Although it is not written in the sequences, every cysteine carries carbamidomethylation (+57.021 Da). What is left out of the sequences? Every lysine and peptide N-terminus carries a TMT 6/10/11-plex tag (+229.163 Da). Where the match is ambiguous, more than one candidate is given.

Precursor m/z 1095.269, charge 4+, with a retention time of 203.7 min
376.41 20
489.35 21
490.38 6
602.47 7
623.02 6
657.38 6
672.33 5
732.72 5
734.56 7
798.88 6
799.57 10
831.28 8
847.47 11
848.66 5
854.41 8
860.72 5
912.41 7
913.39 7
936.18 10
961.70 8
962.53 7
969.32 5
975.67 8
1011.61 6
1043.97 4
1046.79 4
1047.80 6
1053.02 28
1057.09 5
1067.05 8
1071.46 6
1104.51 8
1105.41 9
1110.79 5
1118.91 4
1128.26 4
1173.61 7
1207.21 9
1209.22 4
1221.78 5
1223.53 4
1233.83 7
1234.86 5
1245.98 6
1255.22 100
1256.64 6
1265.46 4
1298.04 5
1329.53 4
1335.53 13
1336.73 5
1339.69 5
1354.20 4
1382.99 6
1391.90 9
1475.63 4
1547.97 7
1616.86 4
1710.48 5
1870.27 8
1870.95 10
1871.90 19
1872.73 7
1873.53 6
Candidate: TFQQIQEEEDDDYPGSYS[Phospho]PQDPSAGPLLTEELIK (prob. 55%); alternatively TFQQIQEEEDDDYPGS[Phospho]YSPQDPSAGPLLTEELIK (prob. 15%); alternatively TFQQIQEEEDDDY[Phospho]PGSYSPQDPSAGPLLTEELIK (prob. 10%); alternatively TFQQIQEEEDDDYPGSY[Phospho]SPQDPSAGPLLTEELIK (prob. 10%)
Protein's organism: Mus musculus; Observed mass: 4377.047 Da
Explained peaks for the first candidate: y1 at 376.41, y2 at 489.35, y2 isotope at 490.38, y3 at 602.47, b4 at 734.56, b5 at 847.47, b5 isotope at 848.66, y5 at 860.72, b13++ at 936.18, y6 at 961.70, y16++ at 969.32, b6 at 975.67, y17++ at 1053.02, b7 at 1104.51, b8 at 1233.83, b8 isotope at 1234.86, b21++ at 1391.90, b13 at 1870.95

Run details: The biological source of the sample is Mus musculus. Digestion enzyme: trypsin. Fragmentation: CID; instrument: Orbitrap Fusion. MS2 resolution: low (0.5 m/z tolerance).